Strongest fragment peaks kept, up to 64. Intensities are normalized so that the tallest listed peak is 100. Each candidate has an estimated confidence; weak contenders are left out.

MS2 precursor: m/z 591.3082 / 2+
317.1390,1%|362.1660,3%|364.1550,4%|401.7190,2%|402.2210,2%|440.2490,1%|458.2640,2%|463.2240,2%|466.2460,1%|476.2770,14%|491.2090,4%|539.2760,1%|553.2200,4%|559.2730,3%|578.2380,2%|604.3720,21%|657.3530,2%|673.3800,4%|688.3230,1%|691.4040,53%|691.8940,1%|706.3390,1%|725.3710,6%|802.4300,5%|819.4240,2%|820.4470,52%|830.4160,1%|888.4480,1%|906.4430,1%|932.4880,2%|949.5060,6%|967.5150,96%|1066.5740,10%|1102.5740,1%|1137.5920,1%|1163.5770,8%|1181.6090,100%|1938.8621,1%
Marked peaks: y4+ 476.2770; y5+ 604.3720; y6+ 691.4040; y7+ 820.4470; y8+ 967.5150; y9+ 1066.5740; b3+ 362.1660; b4+ 491.2090; b5+ 578.2380; b6+ 706.3390; b7+ 819.4240; b8+ 906.4430; y4-H2O+ 458.2640; y6-H2O+ 673.3800; y7-H2O+ 802.4300; y7-H2O++ 401.7190; y7-NH3++ 402.2210; y8-H2O+ 949.5060; b6-H2O+ 688.3230; b8-H2O+ 888.4480; parent+ 1181.6090
Peptide call: DVFESKLSTR
Match probability: 99%
Competing matches: none
PTMs: none | Elemental formula: C51H84N14O18 | Theoretical neutral mass: 1180.6088 Da | Protein: GTPase IMAP family member 6 (GIMAP6, Q6P9H5) | Residues: 64-73 | Precursor neutral mass: 1180.602 Da | Stretches of unproven order: T9-R10

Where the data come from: Sample source (organism): Homo sapiens. The study maps the HLA class I immunopeptidome of mesothelioma to find candidate vaccine antigens such as cancer-testis antigens, endogenous retrovirus peptides and modified peptides. This deposit holds four pleural effusion cell samples, one per patient with epithelioid mesothelioma, each analysed once; there is no control group. Sample conditions: material: pleural effusion cells; clinical group: epithelioid malignant pleural mesothelioma; extract: HLA class I peptides (W6/32 immunoprecipitation). Peptides analyzed as is, no protease digest. Tandem mass spectra were obtained on Bruker Daltonics timsTOF series.